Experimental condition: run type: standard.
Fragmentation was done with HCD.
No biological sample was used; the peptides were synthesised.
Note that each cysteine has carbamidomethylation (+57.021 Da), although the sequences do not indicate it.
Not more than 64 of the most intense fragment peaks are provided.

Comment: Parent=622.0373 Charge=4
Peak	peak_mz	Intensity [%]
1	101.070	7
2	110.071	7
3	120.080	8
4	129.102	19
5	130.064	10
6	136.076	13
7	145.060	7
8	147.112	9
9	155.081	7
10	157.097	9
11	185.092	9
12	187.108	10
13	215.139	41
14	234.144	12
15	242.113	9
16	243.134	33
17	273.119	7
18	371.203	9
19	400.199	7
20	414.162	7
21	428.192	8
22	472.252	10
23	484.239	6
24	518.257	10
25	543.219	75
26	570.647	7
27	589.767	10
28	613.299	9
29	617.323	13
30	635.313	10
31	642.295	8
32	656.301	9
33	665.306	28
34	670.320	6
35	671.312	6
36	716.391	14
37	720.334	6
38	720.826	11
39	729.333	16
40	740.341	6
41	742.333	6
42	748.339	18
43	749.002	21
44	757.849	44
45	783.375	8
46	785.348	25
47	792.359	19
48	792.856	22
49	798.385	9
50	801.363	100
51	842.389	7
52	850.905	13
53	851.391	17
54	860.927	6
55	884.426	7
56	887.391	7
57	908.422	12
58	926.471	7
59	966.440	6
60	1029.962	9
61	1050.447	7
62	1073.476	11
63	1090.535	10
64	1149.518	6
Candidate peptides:
1. IEPSGWDVSGQSSNDKYYTHSK [99%]
Modified residues: none
Calculated monoisotopic mass: 2484.1193 Da
Precursor error: +0.3 ppm
Explained intensity: 76%
Backbone bonds with an ion: 17 of 21
Neutral mass: 2484.120 Da
Stretches of unproven order: I1-E2, S12-D15
Annotated peaks:
147.112	y(1)
234.144	y(2)
371.203	y(3)
472.252	y(4)
635.313	y(5)
798.385	y(6)
926.471	y(7)
665.306	y(11)^2
729.333	y(12)^2
757.849	y(13)^2
801.363	y(14)^2
850.905	y(15)^2
908.422	y(16)^2
1029.962	y(18)^2
1073.476	y(19)^2
748.339	y(20)^3
243.134	b(2)
484.239	b(5)
670.320	b(6)
785.348	b(7)
884.426	b(8)
129.102	y(1)-H2O
656.301	y(11)-H2O^2
720.334	y(12)-H2O^2
720.826	y(12)-NH3^2
792.359	y(14)-H2O^2
792.856	y(14)-NH3^2
842.389	y(15)-NH3^2
215.139	a(2)
145.060	internal SG
157.097	internal PS-CO
185.092	internal PS
187.108	internal VS
242.113	internal PSG
273.119	internal SGQ
428.192	internal PSGW
543.219	internal PSGWD
101.070	Q immonium
110.071	H immonium
136.076	Y immonium